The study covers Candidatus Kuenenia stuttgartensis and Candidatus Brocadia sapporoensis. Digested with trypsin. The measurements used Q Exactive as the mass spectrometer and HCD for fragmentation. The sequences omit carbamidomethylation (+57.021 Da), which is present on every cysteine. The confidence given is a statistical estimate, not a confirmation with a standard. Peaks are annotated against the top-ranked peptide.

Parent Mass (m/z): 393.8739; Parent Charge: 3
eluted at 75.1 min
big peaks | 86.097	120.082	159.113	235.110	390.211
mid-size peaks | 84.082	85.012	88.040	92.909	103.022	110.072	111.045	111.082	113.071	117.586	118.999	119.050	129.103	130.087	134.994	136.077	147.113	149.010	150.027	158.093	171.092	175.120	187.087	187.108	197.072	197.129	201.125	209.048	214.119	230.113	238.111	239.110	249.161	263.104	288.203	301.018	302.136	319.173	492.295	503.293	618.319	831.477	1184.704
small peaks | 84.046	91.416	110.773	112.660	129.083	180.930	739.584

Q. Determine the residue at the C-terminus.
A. Arginine, written R.

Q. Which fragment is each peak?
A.
mz,ion
175.120,y1
319.173,y3
390.211,y4
503.293,y5
618.319,y6
187.108,b2
302.136,b3
158.093,y1-NH3
159.113,a2
235.110,internal DF-CO
263.104,internal DF
86.097,imm L/I
88.040,imm D
120.082,imm F

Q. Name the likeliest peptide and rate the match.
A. SVDFIDIASGR 0.99

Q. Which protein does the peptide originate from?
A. Hydrazine synthase subunit beta (kuste2859, Q1Q0T4, Kuenenia stuttgartiensis), residues 203 to 213; it is shared, with other genes numbering 2.